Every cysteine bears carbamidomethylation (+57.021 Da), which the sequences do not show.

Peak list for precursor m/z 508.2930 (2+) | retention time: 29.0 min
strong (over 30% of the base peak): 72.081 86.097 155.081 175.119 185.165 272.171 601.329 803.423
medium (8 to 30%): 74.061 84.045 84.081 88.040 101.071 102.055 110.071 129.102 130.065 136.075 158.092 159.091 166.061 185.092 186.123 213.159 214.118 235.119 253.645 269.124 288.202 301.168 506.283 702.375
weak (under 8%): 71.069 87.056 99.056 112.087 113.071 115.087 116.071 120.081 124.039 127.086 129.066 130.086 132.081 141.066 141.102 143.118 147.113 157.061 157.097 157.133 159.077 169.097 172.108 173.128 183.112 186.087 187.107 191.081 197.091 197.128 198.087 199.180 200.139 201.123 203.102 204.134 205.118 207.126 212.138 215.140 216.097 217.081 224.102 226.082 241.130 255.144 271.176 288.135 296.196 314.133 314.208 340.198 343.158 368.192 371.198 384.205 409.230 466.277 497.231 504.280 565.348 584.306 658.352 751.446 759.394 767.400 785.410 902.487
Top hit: LVTTPSELR
Reliability: confident, 99%
Precursor mass error: +0.5 ppm
Backbone bonds with an ion: 7 of 8
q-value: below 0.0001
Protein: Acyl-coenzyme A dehydrogenase (PHATRDRAFT_11014, B7FTR6)
Species: Phaeodactylum tricornutum
Assigned peaks:
m/z 175.119: y1
m/z 288.202: y2
m/z 504.280: y4
m/z 601.329: y5
m/z 301.168: y5²⁺
m/z 702.375: y6
m/z 803.423: y7
m/z 902.487: y8
m/z 213.159: b2
m/z 314.208: b3
m/z 158.092: y1-NH3
m/z 271.176: y2-NH3
m/z 584.306: y5-NH3
m/z 785.410: y7-H2O
m/z 296.196: b3-H2O
m/z 185.165: a2
m/z 157.097: internal-PS-CO
m/z 173.128: internal-VT-CO
m/z 183.112: internal-VT-H2O
m/z 185.092: internal-PS
m/z 201.123: internal-VT
m/z 203.102: internal-TT
m/z 217.081: internal-SE
m/z 314.133: internal-PSE
m/z 72.081: imm V
m/z 74.061: imm T
m/z 84.045: imm E-H2O
m/z 86.097: imm L/I
m/z 102.055: imm E
m/z 112.087: imm R-NH3

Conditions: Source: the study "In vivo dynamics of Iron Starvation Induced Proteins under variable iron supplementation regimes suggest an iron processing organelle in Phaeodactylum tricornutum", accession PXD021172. The biological material was derived from Phaeodactylum tricornutum. Sample details: material: cells. Proteins were subjected to digestion with trypsin. Instrument | Q Exactive Plus.